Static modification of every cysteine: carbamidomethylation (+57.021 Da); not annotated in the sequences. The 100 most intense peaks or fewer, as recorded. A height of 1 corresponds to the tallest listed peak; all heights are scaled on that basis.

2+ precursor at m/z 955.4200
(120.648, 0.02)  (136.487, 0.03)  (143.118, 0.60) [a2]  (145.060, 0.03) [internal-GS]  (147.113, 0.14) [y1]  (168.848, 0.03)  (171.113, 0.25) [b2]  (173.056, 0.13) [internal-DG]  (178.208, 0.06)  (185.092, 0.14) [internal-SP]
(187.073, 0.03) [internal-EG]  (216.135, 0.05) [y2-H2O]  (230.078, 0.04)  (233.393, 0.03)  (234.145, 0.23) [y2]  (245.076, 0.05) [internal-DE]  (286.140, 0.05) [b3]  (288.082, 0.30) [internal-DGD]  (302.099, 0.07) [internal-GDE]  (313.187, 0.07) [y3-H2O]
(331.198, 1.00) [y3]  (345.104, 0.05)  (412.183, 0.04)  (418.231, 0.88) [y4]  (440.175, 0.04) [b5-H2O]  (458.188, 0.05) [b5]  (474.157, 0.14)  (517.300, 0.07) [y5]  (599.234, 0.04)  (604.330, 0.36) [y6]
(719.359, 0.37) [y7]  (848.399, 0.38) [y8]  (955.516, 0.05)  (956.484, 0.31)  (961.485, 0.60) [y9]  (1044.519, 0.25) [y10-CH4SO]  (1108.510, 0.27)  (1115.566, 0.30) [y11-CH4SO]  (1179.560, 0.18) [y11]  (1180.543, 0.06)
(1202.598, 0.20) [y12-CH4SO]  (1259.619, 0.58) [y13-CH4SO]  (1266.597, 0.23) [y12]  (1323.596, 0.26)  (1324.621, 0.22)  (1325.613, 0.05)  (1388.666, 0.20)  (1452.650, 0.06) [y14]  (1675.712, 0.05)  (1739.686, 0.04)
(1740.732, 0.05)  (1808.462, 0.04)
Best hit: GIDGDEGSAM(ox)LEDSVSPSK [secure]
Modifications: oxidation on M10
Elemental formula: C76H124N20O35S
Calculated monoisotopic mass: 1908.8259 Da
Intensity explained: 79%
Protein: Talin-1 isoform X1 (LOC113499982, A0A7E5W6Y1)
Protein's organism: Trichoplusia ni
Measured neutral mass: 1908.825 Da
Residues whose order the peaks leave open: G1-I2, G4-D5, E6-G7, A9-M10

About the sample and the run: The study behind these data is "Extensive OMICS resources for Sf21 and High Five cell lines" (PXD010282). Organisms in this study: Spodoptera frugiperda and Trichoplusia ni. Peptides were produced with trypsin as the protease. The software merged each recognised isotope cluster into one peak at charge 1.